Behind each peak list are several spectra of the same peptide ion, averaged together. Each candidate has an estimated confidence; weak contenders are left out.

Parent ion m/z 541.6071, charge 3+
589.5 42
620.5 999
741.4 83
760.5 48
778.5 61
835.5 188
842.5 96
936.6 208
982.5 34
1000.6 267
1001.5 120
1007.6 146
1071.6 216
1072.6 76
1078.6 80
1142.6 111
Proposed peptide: GVGGLPAATGTM(ox)NPAHR
Probability: 0.90
Lower-ranked matches: n/a
Modified residues: oxidation on M12 | Theoretical neutral mass: 1621.7995 Da | Cleavages seen: 6 of 16 | Order not shown by the fragments: G1-L5, T9-G10, M12-R17
Assigned peaks: 620.5 y12++, 741.4 y6, 842.5 y7, 982.5 y9-H2O, 1000.6 y9, 1001.5 y9 isotope, 1071.6 y10, 1072.6 y10 isotope, 1142.6 y11

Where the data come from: The biological material was derived from Zea mays. Ion dissociation was performed by HCD. Expect fragment mass errors of up to 0.5 m/z.